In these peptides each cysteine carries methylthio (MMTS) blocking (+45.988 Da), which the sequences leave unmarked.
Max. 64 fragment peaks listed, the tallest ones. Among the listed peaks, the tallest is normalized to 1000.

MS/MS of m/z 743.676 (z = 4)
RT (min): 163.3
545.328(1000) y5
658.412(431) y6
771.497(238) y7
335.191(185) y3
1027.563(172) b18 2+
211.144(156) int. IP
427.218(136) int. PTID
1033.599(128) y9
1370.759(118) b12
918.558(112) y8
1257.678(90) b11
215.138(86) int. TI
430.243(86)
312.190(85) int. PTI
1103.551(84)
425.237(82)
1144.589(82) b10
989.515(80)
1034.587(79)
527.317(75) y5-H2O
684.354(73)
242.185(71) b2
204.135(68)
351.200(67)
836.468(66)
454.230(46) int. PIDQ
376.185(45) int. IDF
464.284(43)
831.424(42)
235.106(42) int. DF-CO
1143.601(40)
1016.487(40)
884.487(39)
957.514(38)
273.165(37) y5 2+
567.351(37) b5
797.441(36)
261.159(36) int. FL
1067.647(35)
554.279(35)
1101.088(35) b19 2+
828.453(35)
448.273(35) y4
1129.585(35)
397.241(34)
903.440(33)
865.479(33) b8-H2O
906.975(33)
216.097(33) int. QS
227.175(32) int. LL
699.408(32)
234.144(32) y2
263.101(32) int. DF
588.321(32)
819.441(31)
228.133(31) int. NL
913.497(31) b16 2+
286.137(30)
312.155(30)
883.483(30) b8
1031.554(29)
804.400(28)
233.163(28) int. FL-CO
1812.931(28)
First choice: KIPIDQSTFNLLKEPTIDFLLPLTSK
Reliability: secure, 99%
Modified residues: none; Molecular formula: C139H227N31O40; Theoretical neutral mass: 2970.6682 Da; Explained intensity: 72%; Bond coverage: 15 of 25; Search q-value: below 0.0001; Neutral mass: 2970.675 Da; Residues the ladder does not order: K1-I2, P3-D5, Q6-T8, F9-N10, K13-T16, S25-K26

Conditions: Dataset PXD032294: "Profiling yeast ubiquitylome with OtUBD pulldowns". Biological source: Saccharomyces cerevisiae. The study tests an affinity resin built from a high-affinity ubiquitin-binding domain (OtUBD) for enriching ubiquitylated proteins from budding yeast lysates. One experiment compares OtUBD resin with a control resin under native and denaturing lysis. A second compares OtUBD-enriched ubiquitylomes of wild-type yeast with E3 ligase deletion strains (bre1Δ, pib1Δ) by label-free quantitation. Sample details: material: whole cell lysate, affinity pulldown eluate; medium: YPD; time: mid-exponential phase. Cleavage enzyme: trypsin. MS instrument: Q Exactive.